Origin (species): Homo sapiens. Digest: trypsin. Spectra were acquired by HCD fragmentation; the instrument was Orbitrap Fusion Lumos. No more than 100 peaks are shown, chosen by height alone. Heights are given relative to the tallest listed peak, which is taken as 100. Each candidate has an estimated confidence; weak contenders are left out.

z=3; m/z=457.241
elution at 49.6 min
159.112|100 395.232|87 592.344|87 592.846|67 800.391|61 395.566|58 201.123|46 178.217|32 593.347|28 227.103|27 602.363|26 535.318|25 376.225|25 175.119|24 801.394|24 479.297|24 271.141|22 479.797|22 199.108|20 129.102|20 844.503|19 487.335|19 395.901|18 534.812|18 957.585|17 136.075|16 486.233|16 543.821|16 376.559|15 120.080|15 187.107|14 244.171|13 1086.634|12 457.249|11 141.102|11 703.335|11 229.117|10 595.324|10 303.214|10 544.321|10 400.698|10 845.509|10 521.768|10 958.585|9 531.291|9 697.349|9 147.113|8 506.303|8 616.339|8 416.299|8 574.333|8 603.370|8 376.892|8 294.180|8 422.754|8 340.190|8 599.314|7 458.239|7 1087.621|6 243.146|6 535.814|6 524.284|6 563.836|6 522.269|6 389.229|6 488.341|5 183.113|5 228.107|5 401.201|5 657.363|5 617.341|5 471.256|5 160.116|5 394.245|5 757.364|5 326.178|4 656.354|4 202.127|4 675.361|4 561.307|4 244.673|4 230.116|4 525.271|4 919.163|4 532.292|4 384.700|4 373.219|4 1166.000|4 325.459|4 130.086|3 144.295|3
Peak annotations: {"175.119": "y1 +R", "531.291": "y4 +ENL", "703.335": "y6 +GD", "800.391": "y7 +P", "400.698": "y7^2+", "521.768": "y8^2+ +K(gg)", "229.117": "b2 +DL", "201.123": "a2", "202.127": "a2 isotope", "401.201": "y7^2+ isotope", "522.269": "y8^2+ isotope", "532.292": "y4 isotope", "801.394": "y7 isotope"}
Candidates:
#1 DLVK(gg)PGDENLR (0.99)
PTMs: a diglycine remnant of ubiquitin on K4 | Molecular formula: C57H96N18O21 | Monoisotopic mass: 1368.6997 Da | Share of listed intensity explained: 16% | Cleavages seen: 6 of 10 | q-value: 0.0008 | Protein: GRIP1-associated protein 1 (GRIPAP1, Q4V328) | Location: 779-789 | Organism: Homo sapiens | Precursor neutral mass: 1368.701 Da | Residues whose order the peaks leave open: D1-L2, G6-D7, E8-L10